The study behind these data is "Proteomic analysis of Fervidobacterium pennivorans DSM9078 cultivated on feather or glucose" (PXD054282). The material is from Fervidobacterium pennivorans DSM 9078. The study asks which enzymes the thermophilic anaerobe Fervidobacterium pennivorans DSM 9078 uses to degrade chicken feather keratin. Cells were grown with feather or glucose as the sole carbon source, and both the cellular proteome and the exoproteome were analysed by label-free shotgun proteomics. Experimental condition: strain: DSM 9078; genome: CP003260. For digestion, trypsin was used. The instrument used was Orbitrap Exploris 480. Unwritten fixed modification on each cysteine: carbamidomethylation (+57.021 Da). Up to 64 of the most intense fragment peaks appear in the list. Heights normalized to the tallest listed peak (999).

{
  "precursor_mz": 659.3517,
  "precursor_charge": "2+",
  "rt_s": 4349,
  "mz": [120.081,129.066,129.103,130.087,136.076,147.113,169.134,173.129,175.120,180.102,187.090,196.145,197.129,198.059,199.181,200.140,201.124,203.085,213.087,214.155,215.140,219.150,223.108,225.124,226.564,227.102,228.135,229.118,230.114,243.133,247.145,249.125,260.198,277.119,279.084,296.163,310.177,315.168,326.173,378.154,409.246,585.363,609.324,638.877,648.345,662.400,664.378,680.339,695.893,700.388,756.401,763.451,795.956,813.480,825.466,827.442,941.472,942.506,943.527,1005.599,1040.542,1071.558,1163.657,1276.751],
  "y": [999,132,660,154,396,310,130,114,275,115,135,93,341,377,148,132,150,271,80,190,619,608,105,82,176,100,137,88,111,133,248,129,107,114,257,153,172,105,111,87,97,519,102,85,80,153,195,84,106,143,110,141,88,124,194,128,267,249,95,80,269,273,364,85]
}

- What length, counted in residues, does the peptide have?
  A total of 11 residues.

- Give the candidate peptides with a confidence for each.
  VFEEIDPEVLK
Match probability: 99%

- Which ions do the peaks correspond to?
  120.08 F immonium
129.10 y1-H2O+
130.09 y1-NH3+
147.11 y1+
219.15 a2+
247.15 b2+
260.20 y2+
326.17 int(IDP)
585.36 y5+
700.39 y6+
813.48 y7+
942.51 y8+
1071.56 y9+

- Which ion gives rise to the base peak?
  Identity of m/z 120.081: F immonium - the immonium ion of phenylalanine.

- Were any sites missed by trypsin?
  None present.